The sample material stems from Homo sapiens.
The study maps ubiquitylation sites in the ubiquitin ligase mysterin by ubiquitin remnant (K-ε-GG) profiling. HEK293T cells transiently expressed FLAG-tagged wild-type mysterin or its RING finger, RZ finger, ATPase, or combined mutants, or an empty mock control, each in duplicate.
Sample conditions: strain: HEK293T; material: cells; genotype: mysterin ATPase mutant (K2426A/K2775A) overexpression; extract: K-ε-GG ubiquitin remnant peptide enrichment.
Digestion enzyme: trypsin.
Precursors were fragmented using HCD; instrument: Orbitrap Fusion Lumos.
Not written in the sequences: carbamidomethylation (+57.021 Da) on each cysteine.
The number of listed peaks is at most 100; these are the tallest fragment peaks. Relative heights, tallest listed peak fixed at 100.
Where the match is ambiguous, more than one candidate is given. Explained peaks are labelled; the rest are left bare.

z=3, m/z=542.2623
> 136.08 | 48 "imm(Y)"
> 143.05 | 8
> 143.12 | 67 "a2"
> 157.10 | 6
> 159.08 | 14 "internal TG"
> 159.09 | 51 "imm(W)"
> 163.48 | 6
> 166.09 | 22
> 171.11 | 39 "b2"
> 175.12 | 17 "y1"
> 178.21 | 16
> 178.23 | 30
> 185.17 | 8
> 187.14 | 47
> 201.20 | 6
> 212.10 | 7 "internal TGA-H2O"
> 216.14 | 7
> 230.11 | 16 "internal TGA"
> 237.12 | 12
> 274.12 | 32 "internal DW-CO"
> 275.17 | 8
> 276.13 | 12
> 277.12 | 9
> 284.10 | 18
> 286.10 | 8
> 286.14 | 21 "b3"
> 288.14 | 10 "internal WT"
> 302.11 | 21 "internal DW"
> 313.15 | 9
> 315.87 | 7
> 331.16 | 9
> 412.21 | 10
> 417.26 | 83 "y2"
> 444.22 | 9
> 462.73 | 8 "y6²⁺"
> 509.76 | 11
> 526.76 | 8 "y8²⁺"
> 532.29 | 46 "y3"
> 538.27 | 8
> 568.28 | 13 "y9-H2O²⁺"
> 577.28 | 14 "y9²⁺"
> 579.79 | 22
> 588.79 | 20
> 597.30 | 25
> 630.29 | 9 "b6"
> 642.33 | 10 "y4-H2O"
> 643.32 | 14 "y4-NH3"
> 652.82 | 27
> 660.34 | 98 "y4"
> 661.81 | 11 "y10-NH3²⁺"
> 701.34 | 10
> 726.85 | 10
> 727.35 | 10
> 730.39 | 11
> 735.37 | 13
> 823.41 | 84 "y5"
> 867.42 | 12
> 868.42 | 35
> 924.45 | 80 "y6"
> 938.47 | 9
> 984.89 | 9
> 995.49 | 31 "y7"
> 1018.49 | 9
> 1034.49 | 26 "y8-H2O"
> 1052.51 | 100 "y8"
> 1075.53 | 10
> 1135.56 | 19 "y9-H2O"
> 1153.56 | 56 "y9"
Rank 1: VADWTGATYQDK[+114.0429]R
Probability correct: 0.99
Chemical formula: C70H105N21O24
Monoisotopic mass: 1623.7641 Da
Error: +0.6 ppm
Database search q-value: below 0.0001
From protein: Eukaryotic translation initiation factor 3 subunit D (EIF3D, O15371)
Protein positions: 42-54
Neutral mass: 1623.765 Da